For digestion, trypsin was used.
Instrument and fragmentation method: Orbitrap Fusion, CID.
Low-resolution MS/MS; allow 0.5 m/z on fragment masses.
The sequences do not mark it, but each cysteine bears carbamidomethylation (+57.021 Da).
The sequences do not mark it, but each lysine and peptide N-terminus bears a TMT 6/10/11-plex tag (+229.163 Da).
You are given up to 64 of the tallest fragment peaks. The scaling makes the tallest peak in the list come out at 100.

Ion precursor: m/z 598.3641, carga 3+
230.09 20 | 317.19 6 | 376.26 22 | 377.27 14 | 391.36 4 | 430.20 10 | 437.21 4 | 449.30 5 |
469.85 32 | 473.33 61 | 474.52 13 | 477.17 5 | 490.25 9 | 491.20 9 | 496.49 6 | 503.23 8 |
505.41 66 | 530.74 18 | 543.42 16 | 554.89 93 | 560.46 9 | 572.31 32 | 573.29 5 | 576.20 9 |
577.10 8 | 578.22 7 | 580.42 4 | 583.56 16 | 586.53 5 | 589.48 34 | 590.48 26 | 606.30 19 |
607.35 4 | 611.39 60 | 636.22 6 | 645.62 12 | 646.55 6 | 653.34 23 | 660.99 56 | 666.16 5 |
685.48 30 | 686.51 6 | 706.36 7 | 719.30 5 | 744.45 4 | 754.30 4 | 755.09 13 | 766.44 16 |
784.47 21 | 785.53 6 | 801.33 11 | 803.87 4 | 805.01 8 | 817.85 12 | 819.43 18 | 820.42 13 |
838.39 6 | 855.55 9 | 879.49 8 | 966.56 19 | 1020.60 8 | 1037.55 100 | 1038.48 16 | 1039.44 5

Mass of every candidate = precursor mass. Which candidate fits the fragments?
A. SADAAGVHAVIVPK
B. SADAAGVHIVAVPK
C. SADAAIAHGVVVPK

Which one? A, SADAAGVHAVIVPK.

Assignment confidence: almost certain, 99%
Ions assigned: 317.19 is b1 | 376.26 is y1 | 469.85 is b8++ | 473.33 is y2 | 474.52 is y2 M+1 | 503.23 is b3 | 505.41 is b9++ | 554.89 is b10++ | 572.31 is y3 | 573.29 is y3 M+1 | 611.39 is b11++ | 660.99 is b12++ | 685.48 is y4 | 686.51 is y4 M+1 | 766.44 is y5-H2O | 784.47 is y5 | 785.53 is y5 M+1 | 801.33 is b7 | 855.55 is y6